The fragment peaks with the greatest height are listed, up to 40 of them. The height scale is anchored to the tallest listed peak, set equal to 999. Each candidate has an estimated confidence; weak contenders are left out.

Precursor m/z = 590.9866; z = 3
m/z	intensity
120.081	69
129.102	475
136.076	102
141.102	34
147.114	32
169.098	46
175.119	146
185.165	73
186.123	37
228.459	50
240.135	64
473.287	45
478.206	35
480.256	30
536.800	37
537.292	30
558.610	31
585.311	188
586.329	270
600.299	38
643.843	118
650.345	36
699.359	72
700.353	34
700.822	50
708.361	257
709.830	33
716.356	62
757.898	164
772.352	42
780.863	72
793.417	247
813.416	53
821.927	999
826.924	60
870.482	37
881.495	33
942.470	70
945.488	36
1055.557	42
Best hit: KGAVEDVISRNEIQGR
How sure: 0.99
Lower-ranked matches: none
PTMs: none | Formula: C73H127N25O26 | Monoisotopic mass: 1769.9384 Da | Cleavages seen: 12 of 15 | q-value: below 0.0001 | From protein: NF-kappa-B-repressing factor (NKRF, O15226) | Position in protein: 524-539 | Taxon: Homo sapiens | Precursor neutral mass: 1769.938 Da
Matched peaks:
120.081	69	b3-18^2
129.102	475	n/a
136.076	102	n/a
141.102	34	n/a
147.114	32	n/a
169.098	46	b2-17
175.119	146	y1
185.165	73	n/a
186.123	37	b2
228.459	50	n/a
240.135	64	b3-17
473.287	45	y4
478.206	35	n/a
480.256	30	y8^2
536.800	37	y9^2
537.292	30	n/a
558.610	31	n/a
585.311	188	b11^2
586.329	270	y10^2
600.299	38	b6
643.843	118	y11^2
650.345	36	n/a
699.359	72	b7
700.353	34	n/a
700.822	50	n/a
708.361	257	y12^2
709.830	33	n/a
716.356	62	y6
757.898	164	y13^2
772.352	42	n/a
780.863	72	n/a
793.417	247	y14^2
813.416	53	y15-17^2
821.927	999	y15^2
826.924	60	n/a
870.482	37	n/a
881.495	33	n/a
942.470	70	y8-17
945.488	36	n/a
1055.557	42	y9-17

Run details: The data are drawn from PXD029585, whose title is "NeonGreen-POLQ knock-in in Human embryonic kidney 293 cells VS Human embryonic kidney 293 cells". In terms of species, the sample is from Homo sapiens. Experimental condition: strain: HEK-293T; material: nuclear extract; extract: mNeonGreen-Trap immunoprecipitation. Proteolysis: trypsin. How were the spectra acquired? On Orbitrap Exploris 480, using HCD.